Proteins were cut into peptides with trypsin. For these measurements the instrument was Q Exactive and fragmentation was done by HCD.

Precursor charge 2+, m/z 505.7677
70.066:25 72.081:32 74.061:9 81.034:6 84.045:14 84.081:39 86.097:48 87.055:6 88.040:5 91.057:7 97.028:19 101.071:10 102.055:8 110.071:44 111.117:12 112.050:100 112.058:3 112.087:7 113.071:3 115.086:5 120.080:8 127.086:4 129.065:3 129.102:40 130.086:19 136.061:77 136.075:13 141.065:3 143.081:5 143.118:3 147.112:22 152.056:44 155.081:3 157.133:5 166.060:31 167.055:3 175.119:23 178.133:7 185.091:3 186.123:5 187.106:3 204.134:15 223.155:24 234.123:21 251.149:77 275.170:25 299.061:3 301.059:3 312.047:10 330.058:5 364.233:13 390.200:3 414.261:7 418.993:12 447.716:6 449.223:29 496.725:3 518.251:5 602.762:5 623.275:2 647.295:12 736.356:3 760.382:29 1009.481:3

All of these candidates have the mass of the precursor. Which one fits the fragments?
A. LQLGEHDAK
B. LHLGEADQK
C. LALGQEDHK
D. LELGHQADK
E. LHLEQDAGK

The answer is LHLEQDAGK, option E. Count of matched b and y ions: 2 for A, 9 for B, 2 for C, 2 for D and 11 for E.

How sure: almost certain, 99%
Ion assignments:
84.045: imm. E-H2O
84.081: imm. K-NH3
86.097: imm. L/I
88.040: imm. D
101.071: imm. Q
102.055: imm. E
110.071: imm. H
129.102: y1-H2O
130.086: y1-NH3
147.112: y1
186.123: y2-H2O
187.106: y2-NH3
204.134: y2
223.155: a2
251.149: b2
275.170: y3
364.233: b3
390.200: y4
449.223: y8(2+)
518.251: y5
647.295: y6
736.356: b6
760.382: y7